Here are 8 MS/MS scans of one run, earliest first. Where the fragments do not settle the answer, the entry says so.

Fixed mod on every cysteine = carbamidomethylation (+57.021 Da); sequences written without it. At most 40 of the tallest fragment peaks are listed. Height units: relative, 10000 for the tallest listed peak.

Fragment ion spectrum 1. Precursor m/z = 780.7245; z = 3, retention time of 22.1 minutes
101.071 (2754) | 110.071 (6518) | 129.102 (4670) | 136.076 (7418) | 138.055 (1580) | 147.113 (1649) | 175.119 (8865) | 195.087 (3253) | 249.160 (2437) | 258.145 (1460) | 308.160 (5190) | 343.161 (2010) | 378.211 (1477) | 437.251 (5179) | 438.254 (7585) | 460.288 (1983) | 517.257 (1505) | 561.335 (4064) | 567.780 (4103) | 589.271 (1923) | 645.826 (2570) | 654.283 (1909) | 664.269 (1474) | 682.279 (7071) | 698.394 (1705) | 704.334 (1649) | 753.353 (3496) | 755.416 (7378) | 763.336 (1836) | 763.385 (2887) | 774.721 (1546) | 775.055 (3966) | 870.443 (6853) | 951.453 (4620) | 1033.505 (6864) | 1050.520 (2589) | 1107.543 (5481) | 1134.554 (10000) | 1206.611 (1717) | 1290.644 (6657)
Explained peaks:
175.119: y1
1033.505: y9
517.257: y9²⁺
1290.644: b12-NH3
645.826: b12-NH3²⁺
774.721: p-H2O³⁺
775.055: p-NH3³⁺
101.071: imm(Q)
Top candidate: KVPSNSTETVIESDQFQPGVR with a sodium ion in place of a proton (+21.982 Da); the site is not settled, 25%; other, 75%
Neutral mass: 2339.152 Da

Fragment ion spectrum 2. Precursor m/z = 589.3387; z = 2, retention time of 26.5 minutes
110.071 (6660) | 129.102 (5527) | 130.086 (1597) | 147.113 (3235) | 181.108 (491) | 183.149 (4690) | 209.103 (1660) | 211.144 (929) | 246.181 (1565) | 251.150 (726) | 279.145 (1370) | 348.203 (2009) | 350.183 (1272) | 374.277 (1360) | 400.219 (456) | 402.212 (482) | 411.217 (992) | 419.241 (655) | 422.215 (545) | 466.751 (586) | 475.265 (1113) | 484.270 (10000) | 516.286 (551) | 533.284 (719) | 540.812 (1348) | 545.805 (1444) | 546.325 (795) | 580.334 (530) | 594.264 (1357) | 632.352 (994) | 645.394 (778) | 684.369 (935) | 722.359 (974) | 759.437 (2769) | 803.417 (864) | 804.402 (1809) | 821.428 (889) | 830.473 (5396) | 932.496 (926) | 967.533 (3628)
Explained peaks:
147.113: y1
246.181: y2
374.277: y3
546.325: y5
645.394: y6
759.437: y7
830.473: y8
967.533: y9
484.270: y9²⁺
540.812: y10²⁺
211.144: b2
348.203: b3
419.241: b4
533.284: b5
632.352: b6
804.402: b8
932.496: b9
466.751: b9²⁺
516.286: b10²⁺
129.102: y1-H2O
130.086: y1-NH3
475.265: y9-H2O²⁺
183.149: a2
580.334: p-H2O²⁺
181.108: internal-HA-CO
209.103: internal-HA
251.150: internal-IH
400.219: internal-VGDK
422.215: internal-HANV
110.071: imm(H)
Top candidate: PIHANVGDKVK, 99%
Formula: C52H88N16O15
Calculated monoisotopic mass: 1176.6615 Da
Neutral mass: 1176.663 Da

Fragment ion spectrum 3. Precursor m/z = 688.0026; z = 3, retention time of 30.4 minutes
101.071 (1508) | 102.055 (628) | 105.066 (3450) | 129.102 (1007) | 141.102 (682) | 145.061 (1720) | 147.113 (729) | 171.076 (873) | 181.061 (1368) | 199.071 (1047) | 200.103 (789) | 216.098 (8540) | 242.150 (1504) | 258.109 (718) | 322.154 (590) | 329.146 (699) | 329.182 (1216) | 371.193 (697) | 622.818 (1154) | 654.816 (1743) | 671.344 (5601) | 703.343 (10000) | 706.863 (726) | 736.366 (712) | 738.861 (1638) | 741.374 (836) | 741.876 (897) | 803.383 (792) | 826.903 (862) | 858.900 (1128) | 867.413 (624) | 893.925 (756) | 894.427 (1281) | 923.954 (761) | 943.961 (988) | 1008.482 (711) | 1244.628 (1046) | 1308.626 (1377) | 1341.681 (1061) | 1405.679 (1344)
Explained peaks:
322.154: y2
736.366: y6
1308.626: y10
654.816: y10²⁺
1405.679: y11
703.343: y11²⁺
738.861: y12²⁺
803.383: y13²⁺
867.413: y14²⁺
923.954: y15²⁺
216.098: b2
329.182: b3
1244.628: y10-CH4SO
622.818: y10-CH4SO²⁺
1341.681: y11-CH4SO
671.344: y11-CH4SO²⁺
706.863: y12-CH4SO²⁺
858.900: y14-NH3²⁺
199.071: b2-NH3
242.150: internal-QL
258.109: internal-QE
329.146: internal-QEA
371.193: internal-LQE
101.071: imm(Q)
102.055: imm(E)
Top candidate: SQLQEAPPEW(+31.99)KALTEM(+15.99)R, 85%; other, 15%
Formula: C88H140N24O31S
Calculated monoisotopic mass: 2060.9837 Da
Neutral mass: 2060.986 Da

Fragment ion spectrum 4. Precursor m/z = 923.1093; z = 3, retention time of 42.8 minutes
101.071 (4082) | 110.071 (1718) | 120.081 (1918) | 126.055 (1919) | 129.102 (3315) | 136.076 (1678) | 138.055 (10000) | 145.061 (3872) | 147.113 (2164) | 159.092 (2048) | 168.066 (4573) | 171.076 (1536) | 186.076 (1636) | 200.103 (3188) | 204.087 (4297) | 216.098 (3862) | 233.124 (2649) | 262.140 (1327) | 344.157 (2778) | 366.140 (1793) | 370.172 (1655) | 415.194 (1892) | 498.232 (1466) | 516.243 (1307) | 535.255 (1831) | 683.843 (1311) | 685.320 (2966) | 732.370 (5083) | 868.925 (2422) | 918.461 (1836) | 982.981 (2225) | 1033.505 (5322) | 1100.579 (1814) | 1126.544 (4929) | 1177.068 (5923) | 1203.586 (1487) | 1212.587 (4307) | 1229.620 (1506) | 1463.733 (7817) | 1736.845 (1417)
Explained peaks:
147.113: y1
262.140: y2
535.255: y4
1100.579: y10
1229.620: y11
683.843: y12²⁺
1463.733: y13
732.370: y13²⁺
1736.845: y15
868.925: y15²⁺
918.461: y16²⁺
982.981: y17²⁺
1033.505: y18²⁺
1126.544: y19²⁺
1177.068: y20²⁺
1212.587: y21²⁺
145.061: b2
216.098: b3
344.157: b4
415.194: b5
516.243: b6
129.102: y1-H2O
1203.586: y21-H2O²⁺
498.232: b6-H2O
200.103: internal-AQ
101.071: imm(Q)
110.071: imm(H)
159.092: imm(W)
Top candidate: SGAQATWTEVSWPHEKVD(-18.01)GALCLDK, 80%; other, 20%
Neutral mass: 2766.306 Da

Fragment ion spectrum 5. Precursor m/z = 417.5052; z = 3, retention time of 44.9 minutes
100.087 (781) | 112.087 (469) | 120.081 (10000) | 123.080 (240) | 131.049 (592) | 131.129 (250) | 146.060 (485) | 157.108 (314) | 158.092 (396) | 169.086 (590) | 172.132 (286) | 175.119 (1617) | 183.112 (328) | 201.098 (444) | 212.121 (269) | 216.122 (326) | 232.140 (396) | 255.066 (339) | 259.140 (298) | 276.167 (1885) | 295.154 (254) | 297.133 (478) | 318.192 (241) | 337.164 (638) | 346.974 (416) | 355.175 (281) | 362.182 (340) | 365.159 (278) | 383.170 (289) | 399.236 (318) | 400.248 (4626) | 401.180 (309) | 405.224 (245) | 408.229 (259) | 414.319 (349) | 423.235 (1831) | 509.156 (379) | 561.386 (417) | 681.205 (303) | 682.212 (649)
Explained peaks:
175.119: y1
276.167: y2
423.235: y3
212.121: y3²⁺
509.156: b4
681.205: b6
157.108: y1-H2O
158.092: y1-NH3
259.140: y2-NH3
405.224: y3-H2O
112.087: imm(R-NH3)
120.081: imm(F)
Top candidate: LNDIDGFFTR plus an iron(III) ion in place of three protons (+52.911 Da), site not determined, 90%
Neutral mass: 1249.494 Da

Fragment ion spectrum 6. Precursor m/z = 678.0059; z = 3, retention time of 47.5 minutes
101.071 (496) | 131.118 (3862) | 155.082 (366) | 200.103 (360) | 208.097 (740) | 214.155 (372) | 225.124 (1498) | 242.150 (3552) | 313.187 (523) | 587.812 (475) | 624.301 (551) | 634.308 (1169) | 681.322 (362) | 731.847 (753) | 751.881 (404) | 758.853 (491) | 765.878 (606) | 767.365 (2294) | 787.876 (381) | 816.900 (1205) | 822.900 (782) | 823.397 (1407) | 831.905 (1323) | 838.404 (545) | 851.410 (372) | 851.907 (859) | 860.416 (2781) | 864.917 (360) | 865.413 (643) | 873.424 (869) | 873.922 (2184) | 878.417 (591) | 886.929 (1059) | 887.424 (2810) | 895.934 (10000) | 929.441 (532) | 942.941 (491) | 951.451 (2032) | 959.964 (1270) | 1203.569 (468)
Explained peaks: none made
Top candidate: no confident match
Neutral mass: 2030.996 Da

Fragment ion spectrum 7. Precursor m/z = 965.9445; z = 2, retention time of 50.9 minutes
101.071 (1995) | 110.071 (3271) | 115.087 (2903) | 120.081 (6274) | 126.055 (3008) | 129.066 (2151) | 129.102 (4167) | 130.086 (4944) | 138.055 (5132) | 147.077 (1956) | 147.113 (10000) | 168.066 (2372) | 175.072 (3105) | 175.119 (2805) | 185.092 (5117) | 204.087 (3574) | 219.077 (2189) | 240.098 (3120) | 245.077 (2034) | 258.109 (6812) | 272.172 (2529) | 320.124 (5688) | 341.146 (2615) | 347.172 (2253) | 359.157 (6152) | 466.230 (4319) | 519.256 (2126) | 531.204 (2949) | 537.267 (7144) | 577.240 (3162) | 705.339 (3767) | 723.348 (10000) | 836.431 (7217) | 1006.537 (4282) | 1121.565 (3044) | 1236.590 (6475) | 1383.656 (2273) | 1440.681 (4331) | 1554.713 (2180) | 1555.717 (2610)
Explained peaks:
147.113: y1
466.230: y3
537.267: y4
723.348: y5
836.431: y6
1006.537: y8
1121.565: y9
1236.590: y10
1383.656: y11
1440.681: y12
1554.713: y13
175.072: b2
129.102: y1-H2O
130.086: y1-NH3
347.172: y2-H2O
519.256: y4-H2O
705.339: y5-H2O
258.109: b3-H2O
359.157: b4-H2O
531.204: b6-NH3
147.077: a2
320.124: internal-TW(+31.99)
577.240: internal-WATW(+31.99)
120.081: imm(F)
1555.717: y13+i
Top candidate: SSTTNGFDDGIIWATW(+31.99)K, 90%
Formula: C86H123N21O30
Calculated monoisotopic mass: 1929.8745 Da
Neutral mass: 1929.874 Da

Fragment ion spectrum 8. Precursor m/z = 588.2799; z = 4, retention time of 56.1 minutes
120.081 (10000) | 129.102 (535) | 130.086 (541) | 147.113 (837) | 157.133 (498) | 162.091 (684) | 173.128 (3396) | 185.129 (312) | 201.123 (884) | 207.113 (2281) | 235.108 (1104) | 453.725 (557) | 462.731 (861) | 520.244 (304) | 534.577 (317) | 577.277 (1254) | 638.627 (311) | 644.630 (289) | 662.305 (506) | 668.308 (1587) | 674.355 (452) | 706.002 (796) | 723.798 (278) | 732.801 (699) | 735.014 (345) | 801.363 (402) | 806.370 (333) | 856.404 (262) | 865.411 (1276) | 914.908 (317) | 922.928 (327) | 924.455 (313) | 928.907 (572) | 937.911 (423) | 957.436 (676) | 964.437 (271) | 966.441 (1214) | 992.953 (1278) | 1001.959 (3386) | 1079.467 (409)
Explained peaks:
147.113: y1
924.455: y8
462.731: y8²⁺
520.244: y9²⁺
865.411: y14²⁺
577.277: y14³⁺
922.928: y15²⁺
966.441: y16²⁺
644.630: y16³⁺
1001.959: y17²⁺
668.308: y17³⁺
706.002: y18³⁺
735.014: y19³⁺
235.108: b2
129.102: y1-H2O
130.086: y1-NH3
453.725: y8-H2O²⁺
856.404: y14-H2O²⁺
957.436: y16-H2O²⁺
992.953: y17-H2O²⁺
207.113: a2
157.133: internal-IA-CO
173.128: internal-SI-CO
185.129: internal-IA
201.123: internal-SI
120.081: imm(F)
Top candidate: FSIASDYRLEEDVLPEMGIK with a calcium ion in place of two protons (+37.947 Da) (unlocalised), 40%; other, 60%
Neutral mass: 2349.090 Da

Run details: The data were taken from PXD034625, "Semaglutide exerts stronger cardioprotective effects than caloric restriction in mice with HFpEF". This one is from Mus musculus. Proteins from plasma digested with trypsin, peptides fractionated offline (Dionex Ultimate 3000), separated by Easy-nLC 1200 and measured on Orbitrap Exploris 480 or Q Exactive HF; DDA library runs, DIA for samples. Experimental condition: material: blood plasma. The protein sample was treated with trypsin for digestion. Note that fragmentation was by HCD.